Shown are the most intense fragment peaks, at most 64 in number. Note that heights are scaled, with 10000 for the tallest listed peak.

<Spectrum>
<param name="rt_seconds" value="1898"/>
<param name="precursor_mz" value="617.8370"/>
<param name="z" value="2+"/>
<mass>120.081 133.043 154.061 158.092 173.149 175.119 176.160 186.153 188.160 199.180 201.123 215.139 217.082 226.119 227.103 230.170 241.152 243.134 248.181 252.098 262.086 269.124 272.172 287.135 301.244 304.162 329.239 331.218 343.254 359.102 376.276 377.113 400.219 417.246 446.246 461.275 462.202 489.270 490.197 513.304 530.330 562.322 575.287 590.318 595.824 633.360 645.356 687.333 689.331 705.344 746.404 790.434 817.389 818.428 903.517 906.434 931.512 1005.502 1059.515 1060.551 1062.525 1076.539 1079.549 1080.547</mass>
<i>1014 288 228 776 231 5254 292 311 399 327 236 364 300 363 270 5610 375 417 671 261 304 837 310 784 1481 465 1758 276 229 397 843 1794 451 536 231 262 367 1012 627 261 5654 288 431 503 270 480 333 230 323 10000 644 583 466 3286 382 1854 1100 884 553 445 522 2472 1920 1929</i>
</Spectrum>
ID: [TMT6plex]-VC[Carbamidomethyl]TDLLER
Certainty: secure, 99%
Also possible: none
PTMs: a TMT 6/10/11-plex tag on the N-terminus and carbamidomethylation on C2 | Elemental formula: C49[13C]4H92N13[15N]O17S | Calculated monoisotopic mass: 1233.6590 Da | Mass error: +0.4 ppm | Share of listed intensity explained: 73% | Cleavages seen: 7 of 7 | Source protein: Zinc finger and BTB domain-containing protein 7A (Zbtb7a, Q9QZ48) | Residues: 122-129
Labelled peaks: 705.344 (b(4)), 530.330 (y(4)), 230.170 (whole tag), 175.119 (y(1)), 818.428 (b(5)), 906.434 (y(7)), 377.113 (int. C[Carbamidomethyl]TD), 329.239 (b(1)), 301.244 (a(1)), 931.512 (b(6)), 489.270 (b(2)), 287.135 (y(2)-NH3), 158.092 (y(1)-NH3), 746.404 (y(6)), 490.197 (int. C[Carbamidomethyl]TDL), 790.434 (a(5)), 417.246 (y(3)), 590.318 (b(3)), 304.162 (y(2)), 400.219 (y(3)-NH3), 1060.551 (b(7)), 243.134 (int. LE), 359.102 (int. C[Carbamidomethyl]TD-H2O), 903.517 (a(6)), 215.139 (int. LE-CO), 645.356 (y(5)), 262.086 (int. C[Carbamidomethyl]T), 217.082 (int. TD), 133.043 (immonium C(cam)), 562.322 (a(3)), 461.275 (a(2)), 513.304 (y(4)-NH3), 687.333 (b(4)-H2O)

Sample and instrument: Origin (species): Rattus norvegicus. Recorded for this sample: material: whole brain. Proteins were subjected to digestion with trypsin. Instrument = Orbitrap Fusion; fragmentation = HCD.